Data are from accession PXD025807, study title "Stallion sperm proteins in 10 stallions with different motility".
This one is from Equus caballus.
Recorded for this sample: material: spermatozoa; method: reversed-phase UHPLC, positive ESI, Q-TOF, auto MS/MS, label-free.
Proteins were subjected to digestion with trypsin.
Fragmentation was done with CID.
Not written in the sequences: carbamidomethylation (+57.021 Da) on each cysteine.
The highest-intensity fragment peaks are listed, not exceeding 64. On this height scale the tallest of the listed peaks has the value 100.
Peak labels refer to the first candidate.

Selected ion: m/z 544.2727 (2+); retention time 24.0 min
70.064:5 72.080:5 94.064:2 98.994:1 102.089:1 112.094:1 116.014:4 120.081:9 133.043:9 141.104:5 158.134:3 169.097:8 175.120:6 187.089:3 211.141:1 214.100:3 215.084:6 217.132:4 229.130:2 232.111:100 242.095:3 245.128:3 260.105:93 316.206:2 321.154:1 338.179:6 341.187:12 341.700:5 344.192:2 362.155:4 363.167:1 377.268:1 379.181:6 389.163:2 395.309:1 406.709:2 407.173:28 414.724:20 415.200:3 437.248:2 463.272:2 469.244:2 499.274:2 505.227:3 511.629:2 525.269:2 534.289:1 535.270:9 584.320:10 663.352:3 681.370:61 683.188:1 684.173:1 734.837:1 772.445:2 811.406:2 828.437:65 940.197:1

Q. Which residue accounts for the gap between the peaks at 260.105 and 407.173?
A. The interval measures 147.068 and matches phenylalanine (F), residue mass 147.068.

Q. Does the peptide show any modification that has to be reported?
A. Negative.

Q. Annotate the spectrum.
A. 70.064 [P immonium] | 72.080 [V immonium] | 120.081 [F immonium] | 133.043 [a1] | 175.120 [y1] | 217.132 [int FP-CO] | 232.111 [a2] | 242.095 [b2-H2O] | 245.128 [int FP] | 260.105 [b2] | 321.154 [y2-NH3] | 338.179 [y2] | 341.187 [y5(2+)] | 379.181 [a3] | 389.163 [b3-H2O] | 407.173 [b3] | 414.724 [y6(2+)] | 437.248 [y3] | 535.270 [p-H2O(2+)] | 584.320 [y4] | 681.370 [y5] | 811.406 [y6-NH3] | 828.437 [y6]

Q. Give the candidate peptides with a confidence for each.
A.
#1 CVFPFVYR (confident)

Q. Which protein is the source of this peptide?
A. Fibronectin type-II domain-containing protein (A0A3Q2HEG1), residues 101 to 108; number of other genes with the same peptide: 1.

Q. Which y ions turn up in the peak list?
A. y1, y2, y3, y4, y5 and y6.

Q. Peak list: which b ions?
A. b2 and b3.